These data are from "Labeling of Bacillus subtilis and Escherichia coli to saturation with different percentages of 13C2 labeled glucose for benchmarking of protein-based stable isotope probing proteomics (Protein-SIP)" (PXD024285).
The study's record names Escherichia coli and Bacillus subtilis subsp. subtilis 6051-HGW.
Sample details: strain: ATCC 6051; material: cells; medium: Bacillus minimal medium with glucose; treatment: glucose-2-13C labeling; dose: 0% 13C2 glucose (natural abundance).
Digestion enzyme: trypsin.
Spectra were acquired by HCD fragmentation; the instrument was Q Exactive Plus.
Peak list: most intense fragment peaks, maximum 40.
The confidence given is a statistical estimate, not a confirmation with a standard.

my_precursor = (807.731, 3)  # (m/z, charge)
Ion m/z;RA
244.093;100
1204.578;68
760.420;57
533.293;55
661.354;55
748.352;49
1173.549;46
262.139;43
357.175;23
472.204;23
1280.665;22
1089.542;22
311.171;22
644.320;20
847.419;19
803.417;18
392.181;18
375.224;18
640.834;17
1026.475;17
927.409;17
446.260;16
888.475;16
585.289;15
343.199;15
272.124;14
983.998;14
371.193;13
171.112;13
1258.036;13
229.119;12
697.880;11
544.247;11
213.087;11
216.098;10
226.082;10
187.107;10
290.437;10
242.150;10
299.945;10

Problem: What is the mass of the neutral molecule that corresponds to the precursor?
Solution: With 1.00728 as the proton mass, (m/z − 1.00728) × 3 = 2420.171 Da.

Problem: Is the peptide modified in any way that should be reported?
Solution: Modifications to report: none.

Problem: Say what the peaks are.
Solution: 216.098 -> a2, 226.082 -> b2-H2O, 229.119 -> LD internal, 242.150 -> QL internal, 244.093 -> b2, 262.139 -> y2, 272.124 -> VGD internal, 357.175 -> b3, 371.193 -> VVGD internal, 375.224 -> y3, 392.181 -> DLY internal, 446.260 -> y4, 472.204 -> b4, 533.293 -> y5, 585.289 -> b5, 644.320 -> y6-NH3, 661.354 -> y6, 748.352 -> b6, 760.420 -> y7, 847.419 -> b7, 888.475 -> y8, 1089.542 -> y10, 1204.578 -> y11

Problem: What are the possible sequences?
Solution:
- DQLDLYVVGDVDSNQVQSAIDK [very high]

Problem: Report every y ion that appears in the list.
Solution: y2, y3, y4, y5, y6, y7, y8, y10 and y11.